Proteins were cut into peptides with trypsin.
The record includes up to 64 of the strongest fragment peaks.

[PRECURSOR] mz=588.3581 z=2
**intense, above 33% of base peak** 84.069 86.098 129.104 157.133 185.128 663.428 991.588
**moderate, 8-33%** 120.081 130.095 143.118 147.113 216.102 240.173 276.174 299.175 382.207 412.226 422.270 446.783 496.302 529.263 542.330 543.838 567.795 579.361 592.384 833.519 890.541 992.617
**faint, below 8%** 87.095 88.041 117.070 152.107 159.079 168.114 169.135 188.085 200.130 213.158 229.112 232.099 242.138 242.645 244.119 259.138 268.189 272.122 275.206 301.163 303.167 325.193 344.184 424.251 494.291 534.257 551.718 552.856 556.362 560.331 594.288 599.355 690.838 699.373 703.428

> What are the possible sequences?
{"ALTGGIAGLFKK": 0.99}

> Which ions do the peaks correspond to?
imm L/I = 86.098 | imm F = 120.081 | y1-H2O = 129.104 | y1 = 147.113 | a2 = 157.133 | int. TG = 159.079 | b2 = 185.128 | y2 = 275.206 | int. FK = 276.174 | int. GGIA = 299.175 | b4-H2O = 325.193 | b5-H2O = 382.207 | y3 = 422.270 | y10 2+ = 496.302 | y11-H2O 2+ = 543.838 | y11 2+ = 552.856 | precursor-H2O 2+ = 579.361 | y5 = 592.384 | y6 = 663.428 | y8 = 833.519 | y9 = 890.541 | y10 = 991.588